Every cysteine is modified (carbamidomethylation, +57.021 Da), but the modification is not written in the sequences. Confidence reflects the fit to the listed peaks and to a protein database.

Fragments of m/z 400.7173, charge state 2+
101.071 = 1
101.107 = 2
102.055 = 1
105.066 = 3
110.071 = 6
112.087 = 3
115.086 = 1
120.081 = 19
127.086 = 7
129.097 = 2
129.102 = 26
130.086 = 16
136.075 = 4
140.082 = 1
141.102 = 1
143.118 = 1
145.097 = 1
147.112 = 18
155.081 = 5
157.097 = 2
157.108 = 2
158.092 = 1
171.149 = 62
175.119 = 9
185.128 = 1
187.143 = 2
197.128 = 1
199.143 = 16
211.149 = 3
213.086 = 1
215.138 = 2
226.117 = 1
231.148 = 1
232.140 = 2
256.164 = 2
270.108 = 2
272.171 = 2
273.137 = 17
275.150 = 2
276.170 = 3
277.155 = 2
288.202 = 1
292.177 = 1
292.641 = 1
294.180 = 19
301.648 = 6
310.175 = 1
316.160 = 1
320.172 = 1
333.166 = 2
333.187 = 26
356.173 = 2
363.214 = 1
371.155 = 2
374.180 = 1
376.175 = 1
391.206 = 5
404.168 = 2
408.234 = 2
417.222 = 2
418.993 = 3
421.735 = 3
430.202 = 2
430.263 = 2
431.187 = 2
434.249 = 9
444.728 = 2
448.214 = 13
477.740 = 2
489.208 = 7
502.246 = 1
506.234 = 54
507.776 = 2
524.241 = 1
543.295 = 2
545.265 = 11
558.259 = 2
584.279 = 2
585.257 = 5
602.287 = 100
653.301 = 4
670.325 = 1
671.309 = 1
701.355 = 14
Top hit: VVGPDTGR
Match probability: 99%
PTMs: none
Calculated mass: 799.4188 Da
Intensity explained: 59%
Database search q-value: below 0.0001
Protein: Tripeptidyl-peptidase 1 (LOC116287345, A0A6P8HB33)
Location: 275-282
Order not fixed by the main ion series: none
Fragment assignments: {"y6": 602.287, "a2": 171.149, "y3": 333.187, "int VG-CO": 129.102, "y5++": 273.137, "b2": 199.143, "y7": 701.355, "y4": 448.214, "y5": 545.265, "y1": 175.119, "int GP-CO": 127.086, "y6++": 301.648, "int GP": 155.081, "y6-NH3": 585.257, "immonium R-NH3": 112.087, "y2": 232.140, "y1-H2O": 157.108, "y4-NH3": 431.187, "y6-H2O": 584.279, "int GPD": 270.108, "int VG": 157.097, "b3": 256.164, "int GPDT": 371.155, "y4-H2O": 430.202, "y1-NH3": 158.092, "y3-NH3": 316.160, "y6-H2O++": 292.641, "int PD": 213.086}

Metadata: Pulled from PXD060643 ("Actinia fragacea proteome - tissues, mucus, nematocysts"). The sample is from Actinia fragacea. Proteins were proteolysed with trypsin. Tandem mass spectra were obtained on Q Exactive HF.